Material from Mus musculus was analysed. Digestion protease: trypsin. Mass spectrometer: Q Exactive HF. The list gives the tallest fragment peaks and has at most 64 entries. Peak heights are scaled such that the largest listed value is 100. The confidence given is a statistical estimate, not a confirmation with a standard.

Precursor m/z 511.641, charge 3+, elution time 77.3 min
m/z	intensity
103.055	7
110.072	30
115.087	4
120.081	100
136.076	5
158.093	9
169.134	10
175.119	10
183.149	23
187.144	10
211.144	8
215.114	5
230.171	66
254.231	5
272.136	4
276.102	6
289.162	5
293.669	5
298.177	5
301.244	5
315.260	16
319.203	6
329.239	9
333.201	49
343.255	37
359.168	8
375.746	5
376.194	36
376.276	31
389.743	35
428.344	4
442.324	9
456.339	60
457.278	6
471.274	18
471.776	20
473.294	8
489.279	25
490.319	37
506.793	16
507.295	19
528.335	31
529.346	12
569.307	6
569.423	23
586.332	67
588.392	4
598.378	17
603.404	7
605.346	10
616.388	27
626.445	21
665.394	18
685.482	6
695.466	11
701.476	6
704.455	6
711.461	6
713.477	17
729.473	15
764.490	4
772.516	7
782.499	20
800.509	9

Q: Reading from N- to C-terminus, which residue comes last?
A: That is arginine (R).

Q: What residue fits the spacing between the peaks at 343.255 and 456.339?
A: A gap of 113.084 fits leucine or isoleucine (L/I), residue mass 113.084.

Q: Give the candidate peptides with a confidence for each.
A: [+229.1629]-ILIGSSFPLSGGR
Match probability: 99%

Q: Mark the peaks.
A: 175.119 y1, 289.162 y3, 376.194 y4, 489.279 y5, 586.332 y6, 293.669 y6^2+, 343.255 b1, 456.339 b2, 569.423 b3, 626.445 b4, 713.477 b5, 800.509 b6, 158.093 y1-NH3, 215.114 y2-NH3, 272.136 y3-NH3, 359.168 y4-NH3, 569.307 y6-NH3, 695.466 b5-H2O, 782.499 b6-H2O, 315.260 a1, 428.344 a2, 685.482 a5, 772.516 a6, 183.149 int. PL-CO, 211.144 int. PL, 298.177 int. PLS, 120.081 imm. F, 230.171 cleaved tag
Another precursor seems to contribute: [+229.1629]-VLSSLVTLNK[+229.1629], charge 3, m/z 511.33; its peaks: 376.276 y1, 442.324 b2, 490.319 y2, 603.404 y3, 616.388 b4, 704.455 y4, 729.473 b5